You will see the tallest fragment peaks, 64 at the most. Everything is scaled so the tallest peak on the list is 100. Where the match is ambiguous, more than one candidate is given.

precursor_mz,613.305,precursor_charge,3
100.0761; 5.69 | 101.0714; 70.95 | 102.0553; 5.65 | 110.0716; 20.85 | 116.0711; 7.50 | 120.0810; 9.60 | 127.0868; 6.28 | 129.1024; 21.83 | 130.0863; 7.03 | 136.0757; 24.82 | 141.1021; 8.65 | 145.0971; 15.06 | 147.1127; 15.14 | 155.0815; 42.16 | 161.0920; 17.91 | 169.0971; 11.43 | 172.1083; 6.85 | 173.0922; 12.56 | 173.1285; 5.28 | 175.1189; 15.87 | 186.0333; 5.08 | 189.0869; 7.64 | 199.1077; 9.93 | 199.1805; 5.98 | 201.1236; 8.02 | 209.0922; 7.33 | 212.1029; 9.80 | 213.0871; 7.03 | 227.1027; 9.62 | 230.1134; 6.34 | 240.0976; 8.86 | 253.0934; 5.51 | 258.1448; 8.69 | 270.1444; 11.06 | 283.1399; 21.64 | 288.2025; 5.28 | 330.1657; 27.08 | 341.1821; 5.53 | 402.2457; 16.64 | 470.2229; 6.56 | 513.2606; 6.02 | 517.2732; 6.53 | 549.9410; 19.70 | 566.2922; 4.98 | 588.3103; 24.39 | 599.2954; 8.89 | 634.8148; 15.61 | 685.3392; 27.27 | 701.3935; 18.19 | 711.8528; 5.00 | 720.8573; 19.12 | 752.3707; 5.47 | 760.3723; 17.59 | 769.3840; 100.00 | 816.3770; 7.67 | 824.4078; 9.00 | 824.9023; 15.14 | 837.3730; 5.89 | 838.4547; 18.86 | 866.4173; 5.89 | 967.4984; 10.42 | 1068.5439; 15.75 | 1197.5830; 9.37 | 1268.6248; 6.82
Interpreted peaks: 175.1189 (y1 +R) | 402.2457 (y3 +QV) | 517.2732 (y4 +D) | 588.3103 (y5 +A) | 701.3935 (y6 +I) | 838.4547 (y7 +H) | 967.4984 (y8 +Q[+0.9840]) | 1068.5439 (y9 +T) | 1197.5830 (y10 +E) | 599.2954 (y10^2) | 1268.6248 (y11 +A) | 634.8148 (y11^2) | 685.3392 (y12^2 +T) | 720.8573 (y13^2 +A) | 769.3840 (y14^2 +P) | 513.2606 (y14^3) | 173.0922 (b2 +AT) | 711.8528 (y13-H2O^2) | 760.3723 (y14-H2O^2) | 824.4078 (y15-H2O^2) | 824.9023 (y15-NH3^2) | 155.0815 (b2-H2O) | 283.1399 (b3-H2O) | 145.0971 (a2) | 141.1021 (int. PA-CO) | 169.0971 (int. PA) | 212.1029 (int. TQ-H2O) | 230.1134 (int. TQ) | 270.1444 (int. PAT) | 341.1821 (int. PATA) | 470.2229 (int. PATAE) | 101.0714 (immonium Q) | 102.0553 (immonium E) | 110.0716 (immonium H)
Candidates, best first:
- ATQPATAETQ[+0.9840]HIADQVR (firm)
Mods: deamidation on Q10
Formula: C76H124N24O29
Bonds covered: 14 of 16
From protein: Cystatin-B (CSTB, P04080)
Residues: 8-24
Precursor neutral mass: 1836.893 Da
Order not fixed by the main ion series: A1-T2, Q15-V16

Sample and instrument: The sample was obtained from Homo sapiens. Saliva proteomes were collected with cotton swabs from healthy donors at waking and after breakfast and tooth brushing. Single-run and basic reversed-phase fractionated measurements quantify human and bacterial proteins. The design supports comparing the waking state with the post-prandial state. Conditions of this sample: material: saliva; clinical group: healthy; fraction: 6. Which fragmentation method? HCD.